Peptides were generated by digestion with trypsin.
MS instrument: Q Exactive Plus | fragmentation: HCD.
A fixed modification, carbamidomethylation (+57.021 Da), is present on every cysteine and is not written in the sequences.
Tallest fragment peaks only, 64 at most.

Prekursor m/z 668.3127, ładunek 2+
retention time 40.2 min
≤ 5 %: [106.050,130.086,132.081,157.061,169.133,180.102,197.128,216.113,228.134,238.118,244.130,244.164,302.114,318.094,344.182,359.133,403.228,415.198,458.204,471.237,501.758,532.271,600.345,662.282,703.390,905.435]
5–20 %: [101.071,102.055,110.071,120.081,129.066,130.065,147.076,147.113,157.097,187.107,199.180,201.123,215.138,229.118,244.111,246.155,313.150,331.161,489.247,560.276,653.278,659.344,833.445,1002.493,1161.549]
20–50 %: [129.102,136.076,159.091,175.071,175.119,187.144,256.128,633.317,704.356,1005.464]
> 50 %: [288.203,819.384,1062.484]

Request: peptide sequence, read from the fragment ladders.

Precursor record: m/z 668.3127 | charge 2+ | neutral mass 1334.611 Da.

In the y series, reading runs from the C-terminus and begins at water plus a proton (19.018):
y1 175.119: +156.101 = R
y2 288.203: +113.084 = L/I
y3 403.228: +115.025 = D
y4 532.271: +129.043 = E
y5 633.317: +101.046 = T
y6 704.356: +71.039 = A
y7 819.384: +115.028 = D
y8 1005.464: +186.080 = W
y9 1062.484: +57.020 = G
y10 1161.549: +99.065 = V
Going from the last y ion to the whole peptide (MH+): 174.07 = possibly S + S

b series, reading in from the N-terminus, initial value a proton (1.007):
b2 175.071: +174.064 = possibly S + S
b ion 331.161: +156.090 = a gap that fits R, or G + V (order open)

The steps fix (174.064 Da)VGWDATEDLR, where a mass stands for residues that they leave open. Mass does not tell L from I, so L stands for either.

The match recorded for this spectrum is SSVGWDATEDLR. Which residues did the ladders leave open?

174.064 = SS (calculated 174.064)
Its calculated mass is 1334.610 Da, and the precursor gives 1334.611.

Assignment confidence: high
Peaks accounted for: 175.119 [y1], 288.203 [y2], 403.228 [y3], 532.271 [y4], 633.317 [y5], 704.356 [y6], 819.384 [y7], 1005.464 [y8], 1062.484 [y9], 1161.549 [y10], 175.071 [b2], 331.161 [b4], 157.061 [b2-H2O], 256.128 [b3-H2O], 313.150 [b4-H2O], 147.076 [a2], 129.102 [VG-CO internal], 157.097 [VG internal], 187.107 [SV internal], 201.123 [DL-CO internal], 229.118 [DL internal], 244.130 [SVG internal], 302.114 [WD internal], 359.133 [GWD internal], 458.204 [VGWD internal], 102.055 [Imm-E], 159.091 [Imm-W]